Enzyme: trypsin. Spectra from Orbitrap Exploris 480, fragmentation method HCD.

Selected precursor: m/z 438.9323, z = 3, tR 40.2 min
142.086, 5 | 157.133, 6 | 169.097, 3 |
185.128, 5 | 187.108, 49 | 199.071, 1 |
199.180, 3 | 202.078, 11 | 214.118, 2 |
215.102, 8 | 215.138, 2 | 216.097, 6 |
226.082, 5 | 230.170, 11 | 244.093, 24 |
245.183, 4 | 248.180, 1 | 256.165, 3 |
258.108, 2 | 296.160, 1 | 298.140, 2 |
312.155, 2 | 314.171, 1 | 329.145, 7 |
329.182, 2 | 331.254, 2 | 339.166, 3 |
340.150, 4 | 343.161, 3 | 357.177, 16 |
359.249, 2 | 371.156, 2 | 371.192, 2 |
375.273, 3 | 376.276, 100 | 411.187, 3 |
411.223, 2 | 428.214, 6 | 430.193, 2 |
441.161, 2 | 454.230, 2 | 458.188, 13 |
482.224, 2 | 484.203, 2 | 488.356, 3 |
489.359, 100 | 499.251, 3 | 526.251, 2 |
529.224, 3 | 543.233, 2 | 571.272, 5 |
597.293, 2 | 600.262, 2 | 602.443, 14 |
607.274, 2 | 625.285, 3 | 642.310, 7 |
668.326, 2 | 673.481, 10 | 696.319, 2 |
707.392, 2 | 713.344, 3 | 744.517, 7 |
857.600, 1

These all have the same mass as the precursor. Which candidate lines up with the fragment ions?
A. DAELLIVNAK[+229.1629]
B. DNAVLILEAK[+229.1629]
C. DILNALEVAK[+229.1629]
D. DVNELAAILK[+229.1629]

Answer D: DVNELAAILK[+229.1629].

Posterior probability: 0.99
Identified fragments:
157.133 internal-LA-CO
185.128 internal-LA
187.108 a2
214.118 internal-VN
215.102 b2
216.097 internal-NE-CO
226.082 internal-NE-H2O
230.170 tag ion
244.093 internal-NE
245.183 y2++
256.165 internal-LAA
296.160 internal-ELA-H2O
314.171 internal-ELA
329.145 b3
339.166 internal-NEL-H2O
343.161 internal-VNE
357.177 internal-NEL
359.249 y1-NH3
376.276 y1
428.214 internal-NELA
430.193 a4
441.161 b4-NH3
458.188 b4
489.359 y2
571.272 b5
602.443 y3
625.285 b6-NH3
642.310 b6
673.481 y4
696.319 b7-NH3
713.344 b7
744.517 y5
857.600 y6